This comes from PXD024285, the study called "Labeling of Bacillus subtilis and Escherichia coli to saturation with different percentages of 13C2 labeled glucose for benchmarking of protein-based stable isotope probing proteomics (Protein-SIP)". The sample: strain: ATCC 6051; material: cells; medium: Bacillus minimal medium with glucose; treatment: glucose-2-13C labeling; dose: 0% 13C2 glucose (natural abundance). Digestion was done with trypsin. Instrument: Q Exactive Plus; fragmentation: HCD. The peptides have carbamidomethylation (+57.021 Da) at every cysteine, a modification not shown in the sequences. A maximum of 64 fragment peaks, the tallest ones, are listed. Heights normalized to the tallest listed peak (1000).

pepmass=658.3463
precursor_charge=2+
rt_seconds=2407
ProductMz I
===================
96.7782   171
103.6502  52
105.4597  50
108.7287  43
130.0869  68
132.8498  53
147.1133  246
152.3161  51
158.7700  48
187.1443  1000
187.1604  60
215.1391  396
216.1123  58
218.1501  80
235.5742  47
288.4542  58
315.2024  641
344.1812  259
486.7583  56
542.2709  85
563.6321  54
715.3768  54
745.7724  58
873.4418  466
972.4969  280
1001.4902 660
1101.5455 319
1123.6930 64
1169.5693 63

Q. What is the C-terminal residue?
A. Lysine, symbol K.

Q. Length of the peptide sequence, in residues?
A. The peptide has 12 residues.

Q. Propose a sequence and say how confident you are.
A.
  TIEVSAERDPAK (0.99)

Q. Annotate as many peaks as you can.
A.
y1-NH3 130.0869
y1 147.1133
a2 187.1443
b2 215.1391
y2 218.1501
y3 315.2024
b3 344.1812
y9++ 486.7583
y10-H2O++ 542.2709
y6 715.3768
y8 873.4418
b9 1001.4902
y10 1101.5455
b11 1169.5693